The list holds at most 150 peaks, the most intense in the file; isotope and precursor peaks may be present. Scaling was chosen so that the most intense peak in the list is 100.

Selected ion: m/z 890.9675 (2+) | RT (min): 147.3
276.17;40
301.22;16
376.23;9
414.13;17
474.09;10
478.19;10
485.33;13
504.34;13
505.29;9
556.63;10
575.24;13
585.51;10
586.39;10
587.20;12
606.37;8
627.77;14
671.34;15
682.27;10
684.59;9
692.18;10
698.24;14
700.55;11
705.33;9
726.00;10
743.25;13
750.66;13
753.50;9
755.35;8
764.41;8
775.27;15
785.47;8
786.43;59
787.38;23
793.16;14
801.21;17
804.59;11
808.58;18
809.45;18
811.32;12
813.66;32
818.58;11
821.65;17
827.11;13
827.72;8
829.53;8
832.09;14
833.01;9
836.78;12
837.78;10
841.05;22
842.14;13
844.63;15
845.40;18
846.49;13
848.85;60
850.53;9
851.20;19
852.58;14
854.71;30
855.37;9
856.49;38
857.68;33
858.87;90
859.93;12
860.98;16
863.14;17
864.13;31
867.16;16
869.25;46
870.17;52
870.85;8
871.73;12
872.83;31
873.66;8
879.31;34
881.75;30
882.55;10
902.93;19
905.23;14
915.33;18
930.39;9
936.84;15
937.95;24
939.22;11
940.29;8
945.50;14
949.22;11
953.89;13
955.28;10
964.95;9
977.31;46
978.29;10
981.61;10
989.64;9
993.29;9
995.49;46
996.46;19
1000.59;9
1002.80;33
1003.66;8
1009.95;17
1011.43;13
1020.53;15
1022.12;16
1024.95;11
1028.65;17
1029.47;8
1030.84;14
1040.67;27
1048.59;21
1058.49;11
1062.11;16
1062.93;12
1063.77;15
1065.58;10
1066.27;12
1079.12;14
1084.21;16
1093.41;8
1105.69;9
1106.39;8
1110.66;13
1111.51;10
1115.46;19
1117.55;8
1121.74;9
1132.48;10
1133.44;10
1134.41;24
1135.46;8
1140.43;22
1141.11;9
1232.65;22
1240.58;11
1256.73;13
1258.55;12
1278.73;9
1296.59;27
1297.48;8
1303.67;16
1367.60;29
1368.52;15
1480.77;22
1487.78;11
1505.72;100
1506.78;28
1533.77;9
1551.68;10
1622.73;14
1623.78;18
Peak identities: y2 (276.17); b1 (301.22); y4 (478.19); b3 (485.33); b5 (671.34); b6 (786.43); b6+i (787.38); prec-H2O^2 (881.75); y9 (995.49); y9+i (996.46); b8 (1020.53); y10 (1110.66); y10+i (1111.51); b10 (1232.65); y12 (1296.59); y12+i (1297.48); b11 (1303.67); y13 (1367.60); y13+i (1368.52); y14 (1480.77); b13-H2O (1487.78); b13 (1505.72); b13+i (1506.78)
Proposed sequence: (tmt)-AIAGEDFSIVASDTR
Probability correct: 0.99
PTMs: a TMT 6/10/11-plex tag on the N-terminus
Matched intensity: 23%
Protein: Proteasome subunit beta type-1 (Psmb1, O09061)
Position in protein: 41-55
Protein's organism: Mus musculus
Neutral mass: 1779.920 Da
Specificity: one end was not made by the enzyme
Residues the ladder does not order: G4-E5, F7-S8, I9-V10, S12-D13, T14-R15

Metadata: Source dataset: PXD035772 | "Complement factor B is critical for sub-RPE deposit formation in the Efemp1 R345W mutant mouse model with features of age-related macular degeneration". The sample material stems from Mus musculus. The study tests whether alternative complement pathway factor B (Cfb) is needed for sub-RPE deposit formation in Efemp1 R345W knock-in mice, a model with features of age-related macular degeneration. Eye proteomes from aged mice of different genotypes were compared by TMT11 multiplexed quantitative proteomics. All runs are fractions of one pooled labelled sample. The protein sample was treated with trypsin for digestion. MS/MS on Orbitrap Fusion Lumos, fragmentation by CID. Fragment masses are of low resolution, good to about 0.5 m/z.